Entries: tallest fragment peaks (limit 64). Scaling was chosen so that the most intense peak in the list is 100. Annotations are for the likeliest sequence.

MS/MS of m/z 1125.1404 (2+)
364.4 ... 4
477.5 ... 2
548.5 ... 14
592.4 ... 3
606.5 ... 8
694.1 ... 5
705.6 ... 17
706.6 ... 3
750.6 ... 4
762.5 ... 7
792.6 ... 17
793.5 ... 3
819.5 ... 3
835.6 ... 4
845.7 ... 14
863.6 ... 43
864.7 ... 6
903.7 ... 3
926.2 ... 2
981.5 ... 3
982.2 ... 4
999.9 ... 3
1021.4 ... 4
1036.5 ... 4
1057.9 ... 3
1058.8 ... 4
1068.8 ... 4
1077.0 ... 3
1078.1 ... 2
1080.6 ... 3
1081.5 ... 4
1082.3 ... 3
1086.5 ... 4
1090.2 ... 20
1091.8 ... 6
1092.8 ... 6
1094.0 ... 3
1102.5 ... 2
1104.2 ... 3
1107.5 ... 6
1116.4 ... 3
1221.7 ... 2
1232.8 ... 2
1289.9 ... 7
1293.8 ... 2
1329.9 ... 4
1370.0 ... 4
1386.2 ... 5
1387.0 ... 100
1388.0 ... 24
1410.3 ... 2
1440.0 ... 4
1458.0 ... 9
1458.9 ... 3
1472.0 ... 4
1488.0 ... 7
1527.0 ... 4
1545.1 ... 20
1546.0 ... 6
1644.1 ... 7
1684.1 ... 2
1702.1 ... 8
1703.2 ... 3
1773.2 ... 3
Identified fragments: 364.4 = b3; 477.5 = b4; 548.5 = y2; 606.5 = b5; 694.1 = y10^2; 705.6 = b6; 706.6 = b6 13C; 762.5 = b7; 792.6 = y4; 793.5 = y4 13C; 835.6 = a8; 845.7 = b8-H2O; 863.6 = b8; 864.7 = b8 13C; 903.7 = y5-NH3; 1057.9 = b10; 1068.8 = y17^2; 1091.8 = y7; 1116.4 = precursor-H2O^2; 1289.9 = y9; 1329.9 = b13; 1370.0 = y10-NH3; 1387.0 = y10; 1388.0 = y10 13C; 1440.0 = b14-H2O; 1458.0 = b14; 1458.9 = b14 13C; 1488.0 = y11; 1545.1 = y12; 1546.0 = y12 13C; 1644.1 = y13; 1684.1 = b16-H2O; 1702.1 = b16; 1703.2 = b16 13C; 1773.2 = y14
Best hit: LHIIEVGTPPTGNQPFPK[+304.2071] (confident, 99%)
Chemical formula: C98[13C]7H166N24[15N]2O28; Cleavages seen: 13 of 17; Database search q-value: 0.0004; Protein: Clathrin heavy chain 1 (CLTC, Q00610); Protein positions: 228-245; Taxon: Homo sapiens; Observed mass: 2248.266 Da; Residues the ladder does not order: H2-I3, G12-N13, P15-F16, P17-K18

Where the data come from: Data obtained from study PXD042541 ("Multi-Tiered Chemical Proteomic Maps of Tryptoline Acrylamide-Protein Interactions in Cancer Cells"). Source species: Homo sapiens. Recorded for this sample: strain: Ramos; material: cells. The proteins had been digested by trypsin. Which fragmentation method? CID. Fragment tolerance: 0.5 m/z.